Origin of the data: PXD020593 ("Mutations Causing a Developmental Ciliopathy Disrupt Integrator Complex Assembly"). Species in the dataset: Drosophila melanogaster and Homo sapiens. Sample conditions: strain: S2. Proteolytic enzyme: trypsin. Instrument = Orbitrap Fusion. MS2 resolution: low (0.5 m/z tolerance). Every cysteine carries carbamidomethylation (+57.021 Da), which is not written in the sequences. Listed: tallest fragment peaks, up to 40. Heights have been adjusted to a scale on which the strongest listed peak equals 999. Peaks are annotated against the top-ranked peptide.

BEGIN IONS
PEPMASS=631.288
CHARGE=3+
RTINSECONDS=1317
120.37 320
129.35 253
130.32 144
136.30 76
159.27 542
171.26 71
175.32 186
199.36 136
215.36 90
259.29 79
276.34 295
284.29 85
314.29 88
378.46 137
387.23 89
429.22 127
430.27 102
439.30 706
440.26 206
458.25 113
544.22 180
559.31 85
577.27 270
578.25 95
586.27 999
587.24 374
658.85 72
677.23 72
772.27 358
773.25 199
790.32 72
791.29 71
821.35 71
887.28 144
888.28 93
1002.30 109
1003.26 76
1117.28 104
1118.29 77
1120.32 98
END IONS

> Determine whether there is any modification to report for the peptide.
No, none to report.

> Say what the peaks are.
175.32  y1 +R
439.30  y3 +YT
586.27  y4 +F
772.27  y5 +W
887.28  y6 +D
1002.30  y7 +D
1117.28  y8 +D
577.27  b5
1120.32  b10
387.23  b3-H2O
276.34  y2 or b2
559.31  y8^2 or b5-H2O
120.37  immonium F
159.27  immonium W
440.26  y3 13C
578.25  b5 13C
587.24  y4 13C
773.25  y5 13C
888.28  y6 13C
1003.26  y7 13C
1118.29  y8 13C

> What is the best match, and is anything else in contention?
FKETAPTDDDWFYTR
Confidence: 0.99

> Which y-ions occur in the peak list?
y1, y3, y4, y5, y6, y7 and y8.

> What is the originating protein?
Small ribosomal subunit protein eS19B (RpS19b, Q7KS38, Drosophila melanogaster), residues 42 to 56.